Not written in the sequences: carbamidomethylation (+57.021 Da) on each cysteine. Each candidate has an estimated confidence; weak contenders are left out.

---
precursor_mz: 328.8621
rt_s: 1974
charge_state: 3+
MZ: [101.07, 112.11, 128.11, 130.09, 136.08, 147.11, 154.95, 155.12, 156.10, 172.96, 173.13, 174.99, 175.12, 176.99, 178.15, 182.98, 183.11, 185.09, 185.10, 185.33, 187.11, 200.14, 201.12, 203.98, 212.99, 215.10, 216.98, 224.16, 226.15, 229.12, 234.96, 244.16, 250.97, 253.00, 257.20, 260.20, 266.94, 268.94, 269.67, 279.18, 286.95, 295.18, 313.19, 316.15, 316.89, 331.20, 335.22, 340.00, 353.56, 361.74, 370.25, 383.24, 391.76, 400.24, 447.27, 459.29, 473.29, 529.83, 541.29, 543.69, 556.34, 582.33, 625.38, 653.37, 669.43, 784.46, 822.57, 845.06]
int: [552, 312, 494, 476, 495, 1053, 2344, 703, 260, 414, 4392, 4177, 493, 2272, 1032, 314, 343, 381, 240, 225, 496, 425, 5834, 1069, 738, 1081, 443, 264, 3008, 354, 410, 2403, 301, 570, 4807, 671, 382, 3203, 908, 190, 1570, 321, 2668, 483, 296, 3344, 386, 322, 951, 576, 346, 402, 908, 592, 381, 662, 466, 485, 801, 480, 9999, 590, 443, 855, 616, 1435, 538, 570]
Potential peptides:
#1 TVDLPKSPK (very high)
Theoretical neutral mass: 983.5651 Da
Precursor error: -0.7 ppm
Explained intensity: 50%
Bond coverage: 7 of 8
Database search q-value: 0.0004
Source protein: Protein THEMIS (THEMIS, Q8N1K5)
Neutral mass: 983.564 Da
What each peak is: {"130.09": "y1-NH3", "147.11": "y1", "173.13": "a2", "183.11": "b2-H2O", "185.09": "SP internal", "187.11": "VD-CO internal", "201.12": "b2", "215.10": "VD internal", "226.15": "y2-H2O", "229.12": "DL internal", "244.16": "y2", "269.67": "y5-H2O^2+", "313.19": "y3-H2O", "316.15": "b3", "331.20": "y3", "335.22": "y6^2+", "459.29": "y4", "556.34": "y5", "669.43": "y6", "784.46": "y7"}

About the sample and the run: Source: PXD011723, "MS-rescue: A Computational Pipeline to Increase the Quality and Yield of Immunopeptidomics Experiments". Organism of origin: Homo sapiens. Prep note: protease digestion skipped. What were the spectra measured on? Orbitrap Fusion Lumos.